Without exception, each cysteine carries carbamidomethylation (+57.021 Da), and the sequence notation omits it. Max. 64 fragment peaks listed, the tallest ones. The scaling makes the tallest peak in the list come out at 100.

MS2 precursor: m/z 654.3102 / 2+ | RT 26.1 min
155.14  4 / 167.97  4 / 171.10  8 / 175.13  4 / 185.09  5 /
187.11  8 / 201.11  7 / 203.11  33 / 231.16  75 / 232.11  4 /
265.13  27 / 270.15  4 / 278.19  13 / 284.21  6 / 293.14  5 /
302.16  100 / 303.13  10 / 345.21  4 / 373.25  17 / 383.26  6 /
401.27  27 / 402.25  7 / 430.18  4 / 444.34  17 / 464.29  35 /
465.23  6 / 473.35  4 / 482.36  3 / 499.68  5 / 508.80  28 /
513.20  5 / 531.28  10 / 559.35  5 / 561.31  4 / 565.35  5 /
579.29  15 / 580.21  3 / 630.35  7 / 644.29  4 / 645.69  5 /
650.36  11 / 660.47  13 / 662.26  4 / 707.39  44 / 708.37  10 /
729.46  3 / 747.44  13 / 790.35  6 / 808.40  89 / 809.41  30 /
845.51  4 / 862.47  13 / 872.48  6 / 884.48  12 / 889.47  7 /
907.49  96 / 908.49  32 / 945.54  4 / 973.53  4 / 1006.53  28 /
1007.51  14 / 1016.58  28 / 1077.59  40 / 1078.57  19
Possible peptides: {"TEAVVTGADGEMK": 0.99}
PTMs: none | Elemental formula: C53H90N14O22S | Monoisotopic mass: 1306.6075 Da | Precursor mass error: -1.2 ppm | Share of listed intensity explained: 73% | Bond coverage: 9 of 12 | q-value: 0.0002 | Stretches of unproven order: T1-E2, G10-E11, M12-K13
Interpreted peaks:
155.14  4 n/a / 167.97  4 n/a / 171.10  8 n/a / 175.13  4 n/a / 185.09  5 n/a /
187.11  8 n/a / 201.11  7 n/a / 203.11  33 a2 / 231.16  75 b2 / 232.11  4 n/a /
265.13  27 n/a / 270.15  4 n/a / 278.19  13 y2 / 284.21  6 b3-H2O / 293.14  5 n/a /
302.16  100 b3 / 303.13  10 n/a / 345.21  4 n/a / 373.25  17 a4 / 383.26  6 b4-H2O /
401.27  27 b4 / 402.25  7 b4 13C / 430.18  4 n/a / 444.34  17 n/a / 464.29  35 y4 /
465.23  6 y4 13C / 473.35  4 n/a / 482.36  3 b5-H2O / 499.68  5 n/a / 508.80  28 n/a /
513.20  5 n/a / 531.28  10 n/a / 559.35  5 n/a / 561.31  4 y5-H2O / 565.35  5 n/a /
579.29  15 y5 / 580.21  3 y5 13C / 630.35  7 n/a / 644.29  4 n/a / 645.69  5 n/a /
650.36  11 y6 / 660.47  13 n/a / 662.26  4 n/a / 707.39  44 y7 / 708.37  10 y7 13C /
729.46  3 b8 / 747.44  13 n/a / 790.35  6 y8-H2O / 808.40  89 y8 / 809.41  30 y8 13C /
845.51  4 n/a / 862.47  13 n/a / 872.48  6 n/a / 884.48  12 n/a / 889.47  7 y9-H2O /
907.49  96 y9 / 908.49  32 y9 13C / 945.54  4 n/a / 973.53  4 n/a / 1006.53  28 y10 /
1007.51  14 y10 13C / 1016.58  28 n/a / 1077.59  40 y11 / 1078.57  19 y11 13C

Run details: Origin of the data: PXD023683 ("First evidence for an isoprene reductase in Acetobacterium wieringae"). Experimental condition: organism: enrichment culture (Acetobacterium wieringae and Comamonas sp.); material: cells; medium: H2/bicarbonate minimal medium; treatment: isoprene; time: 10 days. Proteins were cut into peptides with trypsin. Setup: Orbitrap Fusion Lumos, HCD. Fragment m/z values are accurate only to about 0.5.